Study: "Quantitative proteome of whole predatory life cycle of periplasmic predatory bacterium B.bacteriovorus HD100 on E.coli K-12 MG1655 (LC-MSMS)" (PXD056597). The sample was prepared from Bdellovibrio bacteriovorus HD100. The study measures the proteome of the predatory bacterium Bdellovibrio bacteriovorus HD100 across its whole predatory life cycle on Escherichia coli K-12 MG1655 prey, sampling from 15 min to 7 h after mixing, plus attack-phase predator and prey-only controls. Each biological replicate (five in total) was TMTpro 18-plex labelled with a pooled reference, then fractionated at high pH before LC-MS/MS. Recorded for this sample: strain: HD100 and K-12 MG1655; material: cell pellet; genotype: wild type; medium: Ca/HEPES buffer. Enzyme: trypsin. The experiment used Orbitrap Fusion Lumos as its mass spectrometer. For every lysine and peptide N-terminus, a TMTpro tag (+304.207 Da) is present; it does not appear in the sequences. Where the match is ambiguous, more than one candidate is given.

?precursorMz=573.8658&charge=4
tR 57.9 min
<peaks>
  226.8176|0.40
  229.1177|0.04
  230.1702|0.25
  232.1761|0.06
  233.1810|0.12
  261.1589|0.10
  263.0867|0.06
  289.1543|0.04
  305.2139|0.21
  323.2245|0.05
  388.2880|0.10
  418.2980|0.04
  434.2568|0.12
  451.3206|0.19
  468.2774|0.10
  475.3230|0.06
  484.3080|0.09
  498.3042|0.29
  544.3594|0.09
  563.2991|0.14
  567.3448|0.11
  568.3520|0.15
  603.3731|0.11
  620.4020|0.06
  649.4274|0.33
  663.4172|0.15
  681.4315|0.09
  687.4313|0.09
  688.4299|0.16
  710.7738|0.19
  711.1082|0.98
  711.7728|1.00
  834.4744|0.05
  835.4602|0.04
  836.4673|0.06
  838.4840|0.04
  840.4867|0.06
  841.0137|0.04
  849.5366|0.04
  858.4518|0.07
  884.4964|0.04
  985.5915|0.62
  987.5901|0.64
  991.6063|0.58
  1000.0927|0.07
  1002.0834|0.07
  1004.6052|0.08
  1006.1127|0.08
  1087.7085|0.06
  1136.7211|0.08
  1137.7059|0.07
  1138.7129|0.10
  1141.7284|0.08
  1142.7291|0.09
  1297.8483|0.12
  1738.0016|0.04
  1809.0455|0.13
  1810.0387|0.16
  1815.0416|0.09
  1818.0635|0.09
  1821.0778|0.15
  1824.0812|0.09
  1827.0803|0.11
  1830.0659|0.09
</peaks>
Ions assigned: 451.3206 y1 +K, 1087.7085 y4 +FGK, 544.3594 y4^2, 1297.8483 y6 +PL, 649.4274 y6^2, 620.4020 y8^3 +EK, 434.2568 b1 +E, 563.2991 b2 +E, 498.3042 b3^2 +K, 603.3731 b5^2 +PL, 305.2139 intact tag
Sequences that fit:
  EEKPLFGKK, probability 0.98
Modified residues: only the fixed ones; Formula: C82[13C]28H182N16[15N]8O26; Theoretical neutral mass: 2291.4359 Da; Explained intensity: 17%; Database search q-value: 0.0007; Protein: Phenylalanine--tRNA ligase alpha subunit (pheS, Q6MMJ2); Residues: 53-61; Species: Bdellovibrio bacteriovorus; Precursor neutral mass: 2291.434 Da; Residues the ladder does not order: P4-L5, F6-K8